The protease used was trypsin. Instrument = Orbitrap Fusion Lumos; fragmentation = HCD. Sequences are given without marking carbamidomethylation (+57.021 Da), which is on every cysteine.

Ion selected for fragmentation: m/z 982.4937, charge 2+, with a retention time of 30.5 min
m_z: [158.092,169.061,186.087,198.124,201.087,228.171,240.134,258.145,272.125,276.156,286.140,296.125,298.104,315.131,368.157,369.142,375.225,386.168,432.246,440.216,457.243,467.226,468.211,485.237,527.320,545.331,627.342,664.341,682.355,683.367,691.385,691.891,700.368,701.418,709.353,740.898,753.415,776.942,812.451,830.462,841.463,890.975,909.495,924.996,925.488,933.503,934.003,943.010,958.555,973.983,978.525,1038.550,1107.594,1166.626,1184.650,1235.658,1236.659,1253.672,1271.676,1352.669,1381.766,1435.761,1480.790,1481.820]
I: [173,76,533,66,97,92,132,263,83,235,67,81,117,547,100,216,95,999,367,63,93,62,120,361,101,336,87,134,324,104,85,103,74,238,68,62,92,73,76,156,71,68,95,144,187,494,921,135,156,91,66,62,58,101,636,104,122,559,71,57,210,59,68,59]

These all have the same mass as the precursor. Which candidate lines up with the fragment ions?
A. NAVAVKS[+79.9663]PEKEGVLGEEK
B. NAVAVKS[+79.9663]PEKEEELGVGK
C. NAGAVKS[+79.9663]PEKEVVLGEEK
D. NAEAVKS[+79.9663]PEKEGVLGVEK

Which one? D, NAEAVKS[+79.9663]PEKEGVLGVEK.

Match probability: 99%
Ion assignments: a2 (158.09), b2-NH3 (169.06), b2 (186.09), int AE (201.09), int VK (228.17), y2-H2O (258.15), int AEA (272.13), y2 (276.16), int EGV (286.14), b3-NH3 (298.10), b3 (315.13), b4-H2O (368.16), b4-NH3 (369.14), y3 (375.23), b4 (386.17), y4 (432.25), a5 (457.24), b5-H2O (467.23), b5-NH3 (468.21), b5 (485.24), y5-H2O (527.32), y5 (545.33), y12-H3PO4++ (627.34), b7-H3PO4 (682.36), y13-H3PO4++ (691.39), y13-H3PO4++ 13C (691.89), y7 (701.42), y8-H2O (812.45), y8 (830.46), prec-H3PO4++ (933.50), prec-H3PO4++ 13C (934.00), y9 (958.56), prec-NH3++ (973.98), y11 (1184.65), y12-H3PO4 (1253.67), y13-H3PO4 (1381.77)